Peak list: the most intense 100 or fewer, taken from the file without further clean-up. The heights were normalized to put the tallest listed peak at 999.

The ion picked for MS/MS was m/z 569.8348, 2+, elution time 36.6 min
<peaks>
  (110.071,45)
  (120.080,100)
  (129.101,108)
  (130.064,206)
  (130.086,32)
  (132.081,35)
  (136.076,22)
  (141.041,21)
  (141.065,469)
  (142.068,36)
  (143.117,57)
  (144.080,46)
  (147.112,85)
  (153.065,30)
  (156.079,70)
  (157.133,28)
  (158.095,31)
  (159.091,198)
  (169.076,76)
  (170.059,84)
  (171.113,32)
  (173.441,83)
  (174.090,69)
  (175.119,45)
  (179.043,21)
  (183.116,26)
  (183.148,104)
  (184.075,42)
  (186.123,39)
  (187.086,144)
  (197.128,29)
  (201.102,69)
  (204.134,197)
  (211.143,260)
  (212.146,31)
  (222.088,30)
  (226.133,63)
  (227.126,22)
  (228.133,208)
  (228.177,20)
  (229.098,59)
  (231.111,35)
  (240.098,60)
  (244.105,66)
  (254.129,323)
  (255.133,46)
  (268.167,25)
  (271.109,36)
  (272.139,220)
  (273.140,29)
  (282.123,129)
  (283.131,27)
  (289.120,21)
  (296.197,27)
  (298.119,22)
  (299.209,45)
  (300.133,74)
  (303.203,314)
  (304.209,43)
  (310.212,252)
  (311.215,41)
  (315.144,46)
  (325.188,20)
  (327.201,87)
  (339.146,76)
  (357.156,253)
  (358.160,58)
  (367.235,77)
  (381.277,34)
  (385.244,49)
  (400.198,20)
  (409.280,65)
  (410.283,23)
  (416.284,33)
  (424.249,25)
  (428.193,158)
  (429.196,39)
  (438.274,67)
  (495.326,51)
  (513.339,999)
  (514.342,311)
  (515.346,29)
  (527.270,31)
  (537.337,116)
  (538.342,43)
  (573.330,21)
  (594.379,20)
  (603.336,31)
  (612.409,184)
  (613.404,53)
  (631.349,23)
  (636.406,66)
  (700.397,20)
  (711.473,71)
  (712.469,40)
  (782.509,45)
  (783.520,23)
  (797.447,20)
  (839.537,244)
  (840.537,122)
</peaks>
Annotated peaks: 129.101 y1-H2O, 130.086 y1-NH3, 143.117 int AV-CO, 147.112 y1, 159.091 imm W, 171.113 int AV, 183.148 int PL-CO, 186.123 y2-H2O, 197.128 int VP, 204.134 y2, 211.143 int PL, 212.146 int PL+i, 228.133 int GAV, 272.139 a2, 273.140 a2+i, 282.123 b2-H2O, 296.197 int VVP, 300.133 b2, 303.203 y3, 304.209 y3+i, 310.212 int VPL, 311.215 int VPL+i, 315.144 int WGA, 327.201 int GAVV, 339.146 b3-H2O, 357.156 b3, 358.160 b3+i, 367.235 int AVVP, 400.198 a4, 409.280 int VVPL, 410.283 int VVPL+i, 416.284 y4, 428.193 b4, 429.196 b4+i, 513.339 y5, 514.342 y5+i, 515.346 y5+2i, 527.270 b5, 612.409 y6, 711.473 y7, 782.509 y8, 839.537 y9, 840.537 y9+i
Rank 1: (ac)-AWGAVVPLVGK (prob. 90%)
Elemental formula: C55H87N13O13
Calculated monoisotopic mass: 1137.6546 Da
Error: +0.4 ppm
Explained intensity: 62%
Source protein: CYFIP-related Rac1 interactor B (Cyrib, Q921M7)

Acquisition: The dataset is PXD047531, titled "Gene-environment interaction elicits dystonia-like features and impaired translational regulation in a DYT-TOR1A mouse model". Material from Mus musculus was analysed. Sample conditions: material: cerebral cortex; treatment: naive (no nerve injury); fraction: 5. Proteins were cut into peptides with trypsin. The fragmentation method was HCD, and the measurements were made on Orbitrap Fusion.